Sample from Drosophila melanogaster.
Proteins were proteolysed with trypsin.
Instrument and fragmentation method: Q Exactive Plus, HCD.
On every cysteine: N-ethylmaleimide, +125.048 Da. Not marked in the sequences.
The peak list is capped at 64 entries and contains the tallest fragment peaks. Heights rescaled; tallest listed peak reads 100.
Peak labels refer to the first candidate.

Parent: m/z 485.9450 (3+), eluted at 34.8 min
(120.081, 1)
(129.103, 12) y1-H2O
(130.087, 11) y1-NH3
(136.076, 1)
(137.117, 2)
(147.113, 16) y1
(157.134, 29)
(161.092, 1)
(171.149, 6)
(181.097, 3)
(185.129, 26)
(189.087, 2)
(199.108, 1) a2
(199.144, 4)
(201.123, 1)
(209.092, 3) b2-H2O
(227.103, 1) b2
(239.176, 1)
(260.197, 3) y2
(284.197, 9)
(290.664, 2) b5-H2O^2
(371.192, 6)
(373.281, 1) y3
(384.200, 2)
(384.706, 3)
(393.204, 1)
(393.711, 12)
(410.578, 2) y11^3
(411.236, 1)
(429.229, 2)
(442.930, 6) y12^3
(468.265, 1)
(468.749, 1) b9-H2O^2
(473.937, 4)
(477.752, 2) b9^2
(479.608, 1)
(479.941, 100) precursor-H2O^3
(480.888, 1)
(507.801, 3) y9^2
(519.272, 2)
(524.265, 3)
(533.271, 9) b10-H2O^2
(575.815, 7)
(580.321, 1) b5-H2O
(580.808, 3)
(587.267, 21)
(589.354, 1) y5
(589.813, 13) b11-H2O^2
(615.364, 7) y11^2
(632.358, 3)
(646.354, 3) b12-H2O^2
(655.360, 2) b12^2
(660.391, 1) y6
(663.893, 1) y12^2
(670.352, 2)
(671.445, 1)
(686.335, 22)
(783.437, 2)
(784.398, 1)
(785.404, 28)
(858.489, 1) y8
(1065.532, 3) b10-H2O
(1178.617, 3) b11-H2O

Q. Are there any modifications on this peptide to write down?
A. Modifications to report: none.

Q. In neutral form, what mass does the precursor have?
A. 1454.813 Da; that is (m/z − 1.00728) times 3.

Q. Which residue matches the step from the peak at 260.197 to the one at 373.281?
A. Gap of 113.084 observed, consistent with residue mass 113.084 for leucine or isoleucine (L/I).

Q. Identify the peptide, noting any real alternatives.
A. EPSKRPTASELLK
How sure: 99%